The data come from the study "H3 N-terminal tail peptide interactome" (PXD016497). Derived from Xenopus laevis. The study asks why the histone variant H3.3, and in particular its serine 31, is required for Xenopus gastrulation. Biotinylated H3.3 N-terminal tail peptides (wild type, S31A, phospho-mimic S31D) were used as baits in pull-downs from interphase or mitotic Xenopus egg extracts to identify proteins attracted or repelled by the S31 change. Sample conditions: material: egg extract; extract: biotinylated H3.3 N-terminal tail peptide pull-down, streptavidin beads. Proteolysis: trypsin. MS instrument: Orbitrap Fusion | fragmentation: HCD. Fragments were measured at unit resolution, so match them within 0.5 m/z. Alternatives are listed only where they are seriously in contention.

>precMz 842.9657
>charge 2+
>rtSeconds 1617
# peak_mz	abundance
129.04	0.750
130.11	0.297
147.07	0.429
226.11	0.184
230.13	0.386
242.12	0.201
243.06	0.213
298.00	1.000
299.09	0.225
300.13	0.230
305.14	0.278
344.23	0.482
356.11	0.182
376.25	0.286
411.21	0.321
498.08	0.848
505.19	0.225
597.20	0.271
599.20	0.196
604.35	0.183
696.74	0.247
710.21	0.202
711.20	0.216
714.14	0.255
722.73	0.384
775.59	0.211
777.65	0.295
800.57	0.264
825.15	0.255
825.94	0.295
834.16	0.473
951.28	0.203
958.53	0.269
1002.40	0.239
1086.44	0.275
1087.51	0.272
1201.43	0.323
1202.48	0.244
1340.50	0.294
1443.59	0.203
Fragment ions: 147.07 [y1 +K], 305.14 [y3 +SA], 376.25 [y4 +A], 505.19 [y5 +E], 604.35 [y6 +V], 958.53 [y10], 1086.44 [y11 +Q], 1201.43 [y12 +D], 722.73 [y14++ +NK], 242.12 [b2 +LQ], 356.11 [b3 +N], 599.20 [b5 +KD], 129.04 [y1-H2O], 710.21 [b6-NH3], 834.16 [parent-H2O++], 1202.48 [y12 M+1]
Proposed peptides:
1. LQNKDQGALIVEASAK - very high, 99%
Modified residues: none; Theoretical neutral mass: 1683.9155 Da; Error: +0.8 ppm; Matched intensity: 39%; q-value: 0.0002; Precursor neutral mass: 1683.917 Da; Residues the ladder does not order: L1-Q2, G7-I10, S14-A15